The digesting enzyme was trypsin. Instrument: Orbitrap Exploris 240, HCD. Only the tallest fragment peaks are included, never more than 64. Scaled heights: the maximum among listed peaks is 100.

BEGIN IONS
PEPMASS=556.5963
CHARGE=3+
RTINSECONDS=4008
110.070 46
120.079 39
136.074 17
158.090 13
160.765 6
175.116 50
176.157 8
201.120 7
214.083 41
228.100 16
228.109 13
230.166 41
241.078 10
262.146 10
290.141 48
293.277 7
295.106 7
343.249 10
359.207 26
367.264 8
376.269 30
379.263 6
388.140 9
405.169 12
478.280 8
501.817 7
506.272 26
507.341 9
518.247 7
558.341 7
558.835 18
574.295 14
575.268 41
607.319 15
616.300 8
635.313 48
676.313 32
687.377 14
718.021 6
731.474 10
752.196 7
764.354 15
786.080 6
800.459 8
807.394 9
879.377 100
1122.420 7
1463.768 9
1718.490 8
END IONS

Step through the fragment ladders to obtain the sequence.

At charge 3+, a precursor m/z of 556.5963 gives a neutral mass of 1666.767 Da.

y ladder as read from the C-terminus, with water plus a proton (19.018) as the base:
y1 175.116: +156.098 = R
y2 290.141: +115.025 = D
y3 405.169: +115.028 = D
y4 518.247: +113.078 = L/I
y5 575.268: +57.021 = G
y6 676.313: +101.045 = T
Interval from the last y ion to the full peptide (MH+): 991.46 = an unassigned stretch

The b-ion series, read from the N-terminus, with a start of 1.007 (one proton):
b1 359.207: +358.200 = E with the terminal +229.16
b2 506.272: +147.065 = F
b3 635.313: +129.041 = E
b4 764.354: +129.041 = E
b5 879.377: +115.023 = D

Across the two ladders, b 879.377 to the complement of y 676.313: 113.09 = L/I

The peptide (tmt)-EFEEDLTGIDDR is the match, with a theoretical mass of 1666.789 Da. The ladders do not distinguish L from I.

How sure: 99%
Assignments:
175.116: y1
290.141: y2
405.169: y3
518.247: y4
575.268: y5
676.313: y6
359.207: b1
506.272: b2
635.313: b3
764.354: b4
879.377: b5
158.090: y1-NH3
388.140: y3-NH3
478.280: a2
607.319: a3
120.079: Imm-F
230.166: whole tag